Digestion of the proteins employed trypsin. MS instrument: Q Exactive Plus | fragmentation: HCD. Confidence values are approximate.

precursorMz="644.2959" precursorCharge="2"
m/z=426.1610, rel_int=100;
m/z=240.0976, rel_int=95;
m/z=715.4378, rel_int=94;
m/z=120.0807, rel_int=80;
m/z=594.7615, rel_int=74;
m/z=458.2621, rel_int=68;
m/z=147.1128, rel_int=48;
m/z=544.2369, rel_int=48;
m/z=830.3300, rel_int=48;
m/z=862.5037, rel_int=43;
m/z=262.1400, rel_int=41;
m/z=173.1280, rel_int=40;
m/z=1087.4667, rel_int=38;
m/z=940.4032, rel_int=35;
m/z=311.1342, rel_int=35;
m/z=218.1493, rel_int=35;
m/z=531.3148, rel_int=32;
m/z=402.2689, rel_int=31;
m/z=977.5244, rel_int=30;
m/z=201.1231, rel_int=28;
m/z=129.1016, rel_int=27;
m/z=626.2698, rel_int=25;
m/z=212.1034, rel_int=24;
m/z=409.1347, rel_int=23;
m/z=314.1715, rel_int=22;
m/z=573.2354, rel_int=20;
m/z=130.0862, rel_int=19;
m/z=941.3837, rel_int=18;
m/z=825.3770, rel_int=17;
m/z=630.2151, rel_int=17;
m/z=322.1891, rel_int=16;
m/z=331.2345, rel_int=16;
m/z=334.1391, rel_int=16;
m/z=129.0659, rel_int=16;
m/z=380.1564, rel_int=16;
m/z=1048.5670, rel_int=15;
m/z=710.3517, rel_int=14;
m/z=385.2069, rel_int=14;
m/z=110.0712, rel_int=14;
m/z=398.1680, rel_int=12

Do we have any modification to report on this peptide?
No.

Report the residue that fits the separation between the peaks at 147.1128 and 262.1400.
Here the gap is 115.0272, a match for aspartate (D) with its residue mass of 115.0269.

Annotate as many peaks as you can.
imm H 110.0712; imm F 120.0807; y1-H2O 129.1016; y1-NH3 130.0862; y1 147.1128; a2 173.1280; b2 201.1231; y2 262.1400; y4 458.2621; y9++ 544.2369; y10++ 594.7615; y6 710.3517; y7 825.3770; b7 830.3300; y8 940.4032; y9 1087.4667

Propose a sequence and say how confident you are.
VTFDDHDPVDK - 99%

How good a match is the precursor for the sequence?
From the calculated m/z, 644.2962, an error of -0.5 ppm follows.

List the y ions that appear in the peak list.
y1, y2, y4, y6, y7, y8, y9 and y10.

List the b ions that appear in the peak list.
b2 and b7.